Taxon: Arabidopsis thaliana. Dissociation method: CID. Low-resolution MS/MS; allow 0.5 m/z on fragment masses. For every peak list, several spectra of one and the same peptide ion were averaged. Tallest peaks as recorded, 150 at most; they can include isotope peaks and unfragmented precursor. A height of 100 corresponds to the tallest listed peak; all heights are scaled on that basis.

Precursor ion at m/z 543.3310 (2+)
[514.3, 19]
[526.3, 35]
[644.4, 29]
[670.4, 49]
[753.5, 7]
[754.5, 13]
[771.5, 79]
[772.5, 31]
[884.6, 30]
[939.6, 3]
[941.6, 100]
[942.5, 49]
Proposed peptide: (itraq4)-GIQVQIAGR [fairly high, 90%]
Modified residues: an iTRAQ 4-plex tag on the N-terminus
Formula: C44[13C]3H84N15[15N]O13
Theoretical neutral mass: 1084.6475 Da
Cleavages seen: 3 of 8
From protein: Small ribosomal subunit protein uS3c (rps3, P56798)
Position in protein: 159-167
Taxon: Arabidopsis thaliana
Peak identities: 771.5 y(7); 884.6 y(8); 670.4 b(5); 753.5 y(7)-H2O; 754.5 y(7)-NH3; 514.3 a(4); 772.5 y(7)+i